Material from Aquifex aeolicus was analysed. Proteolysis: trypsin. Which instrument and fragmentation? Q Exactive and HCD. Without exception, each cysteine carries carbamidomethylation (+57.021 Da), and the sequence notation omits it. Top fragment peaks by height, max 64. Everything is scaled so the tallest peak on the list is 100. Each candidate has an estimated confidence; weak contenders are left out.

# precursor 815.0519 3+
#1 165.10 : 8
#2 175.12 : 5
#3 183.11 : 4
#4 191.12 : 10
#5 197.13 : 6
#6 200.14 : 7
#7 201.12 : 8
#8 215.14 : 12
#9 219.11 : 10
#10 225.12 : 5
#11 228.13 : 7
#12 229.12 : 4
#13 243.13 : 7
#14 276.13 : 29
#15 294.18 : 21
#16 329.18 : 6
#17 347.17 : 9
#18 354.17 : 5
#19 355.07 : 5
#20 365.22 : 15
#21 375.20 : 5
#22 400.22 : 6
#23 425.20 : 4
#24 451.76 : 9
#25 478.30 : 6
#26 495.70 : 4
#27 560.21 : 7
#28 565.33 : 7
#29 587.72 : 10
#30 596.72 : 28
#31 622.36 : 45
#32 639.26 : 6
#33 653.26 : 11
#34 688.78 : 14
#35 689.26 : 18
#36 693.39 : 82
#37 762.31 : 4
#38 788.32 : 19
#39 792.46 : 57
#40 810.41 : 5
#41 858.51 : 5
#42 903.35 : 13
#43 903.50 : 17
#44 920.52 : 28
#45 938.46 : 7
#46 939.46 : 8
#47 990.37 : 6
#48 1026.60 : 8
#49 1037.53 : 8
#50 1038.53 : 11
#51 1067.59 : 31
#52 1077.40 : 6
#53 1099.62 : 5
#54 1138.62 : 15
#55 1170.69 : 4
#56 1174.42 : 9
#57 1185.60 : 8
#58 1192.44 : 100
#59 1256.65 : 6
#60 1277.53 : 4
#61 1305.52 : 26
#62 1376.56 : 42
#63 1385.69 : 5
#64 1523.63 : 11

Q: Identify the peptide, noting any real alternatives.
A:
* DGSYHEVDSSDIAFQVAGSLAFK (0.99)

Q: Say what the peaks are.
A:
y3^2 183.11
int AF-CO 191.12
int QV-CO 200.14
int SL 201.12
int AF 219.11
int QV 228.13
int EV 229.12
int FQ 276.13
y2 294.18
int AGSL 329.18
int AFQ 347.17
y3 365.22
int FQV 375.20
y9-H2O^2 451.76
y4 478.30
b9^2 495.70
b5 560.21
y5 565.33
b11-H2O^2 587.72
b11^2 596.72
y6 622.36
b12^2 653.26
b13^2 688.78
y7 693.39
b14^2 762.31
b7 788.32
y8 792.46
b8 903.35
y9-NH3 903.50
y9 920.52
b9 990.37
y10 1067.59
y11 1138.62
b11-H2O 1174.42
b11 1192.44
a12 1277.53
b12 1305.52
b13 1376.56
b14 1523.63